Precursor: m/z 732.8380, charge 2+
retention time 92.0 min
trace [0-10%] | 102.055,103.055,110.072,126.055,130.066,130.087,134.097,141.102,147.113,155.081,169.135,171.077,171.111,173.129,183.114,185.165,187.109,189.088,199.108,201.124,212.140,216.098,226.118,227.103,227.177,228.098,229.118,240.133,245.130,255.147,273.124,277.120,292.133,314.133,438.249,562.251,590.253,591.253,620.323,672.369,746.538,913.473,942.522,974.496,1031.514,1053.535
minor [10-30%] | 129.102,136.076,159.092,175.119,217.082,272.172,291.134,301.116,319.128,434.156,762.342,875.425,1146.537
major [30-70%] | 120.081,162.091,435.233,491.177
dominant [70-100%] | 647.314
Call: [Acetyl]-FEDGVLDPDYPR
Chance of being right: 0.90
Mass error: +3.1 ppm; Bond coverage: 9 of 11; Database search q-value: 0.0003; Protein: Vitronectin (VTN, P04004); Taxon: Homo sapiens; Neutral mass: 1463.661 Da
Labelled peaks: 102.06 E immonium | 120.08 F immonium | 136.08 Y immonium | 162.09 a1 | 175.12 y1 | 201.12 internal LD-CO | 229.12 internal LD | 255.15 y2-NH3 | 272.17 y2 | 291.13 a2 | 301.12 b2-H2O | 319.13 b2 | 434.16 b3 | 435.23 y3 | 491.18 b4 | 562.25 a5 | 590.25 b5 | 647.31 y5 | 762.34 y6 | 875.43 y7 | 974.50 y8 | 1031.51 y9 | 1146.54 y10

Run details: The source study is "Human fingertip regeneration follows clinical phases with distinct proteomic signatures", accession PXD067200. Sample organism: Homo sapiens. Experimental condition: material: wound fluid; clinical group: fingertip amputation wound; treatment: silicone finger cap. Digestion of the proteins employed trypsin. The instrument was Q Exactive HF.